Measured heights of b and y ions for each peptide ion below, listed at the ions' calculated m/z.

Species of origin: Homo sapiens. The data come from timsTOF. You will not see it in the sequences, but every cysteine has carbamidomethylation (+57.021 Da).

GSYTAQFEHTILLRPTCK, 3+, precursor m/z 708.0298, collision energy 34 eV
907.9827 : 1000 (y(15) 2+)
409.1718 : 745 (b(4))
857.4589 : 535 (y(14) 2+)
661.3450 : 500 (y(5))
619.8555 : 473 (y(10) 2+)
684.3768 : 405 (y(11) 2+)
408.1911 : 391 (y(3))
1000.5972 : 318 (y(8))
444.2602 : 307 (y(7) 2+)
608.2675 : 288 (b(6))
821.9403 : 250 (y(13) 2+)
989.5144 : 234 (y(16) 2+)
908.4730 : 228 (b(16) 2+)
887.5131 : 223 (y(7))
857.9492 : 204 (b(15) 2+)
1238.7037 : 198 (y(10))
511.2223 : 188 (b(9) 2+)
757.9110 : 188 (y(12) 2+)
988.4883 : 185 (b(17) 2+)
1101.6449 : 171 (y(9))
774.4291 : 168 (y(6))
480.2089 : 166 (b(5))
505.2439 : 158 (y(4))
1122.4851 : 152 (b(10))
551.3260 : 149 (y(9) 2+)
755.3359 : 149 (b(7))
308.1241 : 141 (b(3))

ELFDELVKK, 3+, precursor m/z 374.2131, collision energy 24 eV
275.2078 : 1000 (y(2))
731.4298 : 734 (y(6))
616.4028 : 523 (y(5))
374.2762 : 367 (y(3))
505.2293 : 312 (b(4))
487.3603 : 257 (y(4))

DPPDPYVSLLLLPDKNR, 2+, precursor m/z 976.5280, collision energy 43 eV
742.4206 : 1000 (y(6))
425.1667 : 914 (b(4))
417.2568 : 827 (y(3))
1168.7048 : 808 (y(10))
1097.5514 : 721 (b(10))
629.3365 : 683 (y(5))
855.5047 : 664 (y(7))
1210.6354 : 644 (b(11))
1081.6729 : 442 (y(9))
1642.9163 : 356 (y(14))

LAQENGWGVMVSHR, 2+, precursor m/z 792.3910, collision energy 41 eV
399.2099 : 1000 (y(3))
313.1870 : 750 (b(3))
1028.5094 : 625 (y(9))
1271.5950 : 562 (y(11))
1272.6041 : 484 (b(12))
629.3188 : 391 (y(5))
1086.5037 : 203 (b(10))

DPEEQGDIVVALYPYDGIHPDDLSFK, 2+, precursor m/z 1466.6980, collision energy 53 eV
494.2973 : 1000 (y(4))
1153.5371 : 791 (b(11))
821.4039 : 776 (y(7))
1266.6212 : 687 (b(12))
771.2792 : 627 (b(7))
884.3632 : 627 (b(8))
1128.5684 : 582 (y(10))

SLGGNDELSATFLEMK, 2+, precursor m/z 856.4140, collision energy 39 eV
926.4652 : 1000 (y(8))
278.1533 : 453 (y(2))
520.2800 : 417 (y(4))
544.2361 : 411 (b(6))
1283.6188 : 383 (y(11))
786.3628 : 379 (b(8))
1039.5492 : 358 (y(9))
315.1663 : 354 (b(4))
258.1448 : 351 (b(3))
429.2092 : 337 (b(5))
768.3961 : 333 (y(6))
1511.7046 : 291 (y(14))
873.3948 : 284 (b(9))
673.2787 : 270 (b(7))
839.4332 : 263 (y(7))
407.1959 : 253 (y(3))
1168.5918 : 253 (y(10))
1434.6747 : 239 (b(14))
1397.6617 : 225 (y(12))
1305.6321 : 214 (b(13))
944.4319 : 168 (b(10))
667.3484 : 144 (y(5))
1454.6832 : 133 (y(13))
1045.4796 : 123 (b(11))

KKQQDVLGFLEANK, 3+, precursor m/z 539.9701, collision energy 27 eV
727.4097 : 1000 (b(6))
361.1976 : 984 (y(6) 2+)
364.2085 : 715 (b(6) 2+)
579.3375 : 700 (b(10) 2+)
446.2504 : 617 (y(8) 2+)
385.2558 : 606 (b(3))
643.8588 : 591 (b(11) 2+)
891.4935 : 575 (y(8))
449.2613 : 554 (b(8) 2+)
574.3195 : 487 (y(5))
314.6743 : 456 (b(5) 2+)
420.7505 : 420 (b(7) 2+)
778.4094 : 409 (y(7))
628.3413 : 399 (b(5))
461.2354 : 394 (y(4))
332.1928 : 337 (y(3))
721.3879 : 321 (y(6))
679.3774 : 218 (b(12) 2+)
990.5618 : 192 (y(9))

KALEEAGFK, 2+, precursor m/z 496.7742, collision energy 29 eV
864.4462 : 1000 (y(8))
793.4091 : 847 (y(7))
680.3250 : 766 (y(6))
846.4356 : 565 (b(8))
422.2398 : 448 (y(4))
294.1812 : 242 (y(2))
551.2824 : 209 (y(5))
351.2027 : 195 (y(3))
442.2660 : 192 (b(4))
699.3672 : 148 (b(7))
313.2234 : 125 (b(3))
571.3086 : 103 (b(5))

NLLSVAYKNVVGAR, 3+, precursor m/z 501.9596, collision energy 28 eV
582.3302 : 1000 (y(11) 2+)
538.8142 : 778 (y(10) 2+)
453.7614 : 613 (y(8) 2+)
489.2800 : 566 (y(9) 2+)
615.3573 : 490 (y(6))
638.8723 : 415 (y(12) 2+)
402.2459 : 382 (y(4))
629.8613 : 354 (b(12) 2+)
977.5527 : 330 (y(9))
303.1775 : 325 (y(3))
341.2183 : 274 (b(3))
743.4523 : 212 (y(7))
906.5156 : 208 (y(8))